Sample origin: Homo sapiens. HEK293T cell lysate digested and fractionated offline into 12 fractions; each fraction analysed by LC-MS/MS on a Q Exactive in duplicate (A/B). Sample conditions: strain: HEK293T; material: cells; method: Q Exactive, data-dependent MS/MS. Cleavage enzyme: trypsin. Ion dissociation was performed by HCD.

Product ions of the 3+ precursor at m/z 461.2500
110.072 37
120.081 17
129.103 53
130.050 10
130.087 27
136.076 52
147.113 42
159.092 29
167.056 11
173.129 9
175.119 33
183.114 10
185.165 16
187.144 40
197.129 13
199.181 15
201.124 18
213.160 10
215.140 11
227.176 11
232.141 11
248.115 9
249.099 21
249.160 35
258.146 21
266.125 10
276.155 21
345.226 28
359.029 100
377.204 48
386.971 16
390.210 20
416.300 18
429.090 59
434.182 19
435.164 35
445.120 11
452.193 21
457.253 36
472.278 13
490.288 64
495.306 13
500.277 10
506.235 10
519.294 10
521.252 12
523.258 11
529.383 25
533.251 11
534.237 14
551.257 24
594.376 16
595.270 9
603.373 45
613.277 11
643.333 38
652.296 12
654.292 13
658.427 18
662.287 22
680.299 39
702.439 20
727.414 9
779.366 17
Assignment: QHADVEVILTEK (prob. 99%)
PTMs: none | Intensity explained: 42% | Protein match: Histone-lysine N-methyltransferase SETD2 (SETD2, Q9BYW2) | Neutral mass: 1380.728 Da | Stretches of unproven order: Q1-H2, A3-D4
Assigned peaks: {"H immonium": 110.072, "y1-18": 129.103, "y1-17": 130.087, "y1": 147.113, "b2-18": 248.115, "b2-17": 249.099, "y2-18": 258.146, "b2": 266.125, "y2": 276.155, "y3": 377.204, "b4-18": 434.182, "b4-17": 435.164, "b4": 452.193, "y4-18": 472.278, "y4": 490.288, "b5-18": 533.251, "b5-17": 534.237, "b5": 551.257, "y5": 603.373, "b6-18": 662.287, "b6": 680.299, "y6": 702.439, "b7": 779.366}